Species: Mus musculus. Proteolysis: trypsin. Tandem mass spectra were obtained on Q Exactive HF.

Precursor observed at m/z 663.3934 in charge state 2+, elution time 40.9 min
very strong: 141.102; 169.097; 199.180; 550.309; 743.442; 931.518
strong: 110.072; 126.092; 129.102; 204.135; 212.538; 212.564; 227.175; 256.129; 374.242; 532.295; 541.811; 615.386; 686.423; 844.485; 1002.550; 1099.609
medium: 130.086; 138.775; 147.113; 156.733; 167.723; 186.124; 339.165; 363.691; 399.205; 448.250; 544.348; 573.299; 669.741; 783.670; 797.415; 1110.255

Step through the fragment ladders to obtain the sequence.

Neutral mass 1324.772 Da (precursor m/z 663.3934, 2+).

Stepping through the y ions from the C-terminus, beginning from water plus a proton (19.018):
y1 147.113: +128.095 = K
y2 204.135: +57.022 = G
y4 374.242: +170.107 = a gap consistent with A + V, or G + L/I
y 544.348: +170.106 = a gap consistent with A + V, or G + L/I
y 615.386: +71.038 = A
y 686.423: +71.037 = A
y 743.442: +57.019 = G
y 844.485: +101.043 = T
y 931.518: +87.033 = S
y 1002.550: +71.032 = A
y 1099.609: +97.059 = P
From the last y ion to the intact peptide (MH+): 226.17 = tentatively L/I + L/I

What the steps support is [226.17]PASTGAA[170.106][170.107]GK; they leave the rest open.

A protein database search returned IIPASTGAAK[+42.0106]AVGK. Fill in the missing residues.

The gap of 226.17 is II, calculated 226.168.
The gap of 170.106 is K[+42.0106], calculated 170.106.
The gap of 170.107 is AV, calculated 170.106.
Whole peptide: calculated 1324.771 Da, measured 1324.772.

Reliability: very strong
Interpreted peaks: 126.092 immonium K(ac)-17 | 129.102 y1-18 | 130.086 y1-17 | 141.102 int. PA-28 | 147.113 y1 | 169.097 int. PA | 186.124 y2-18 | 199.180 a2 | 204.135 y2 | 227.175 b2 | 256.129 int. PAS | 374.242 y4 | 544.348 y5 | 550.309 y12^2+ | 615.386 y6 | 686.423 y7 | 743.442 y8 | 844.485 y9 | 931.518 y10 | 1002.550 y11 | 1099.609 y12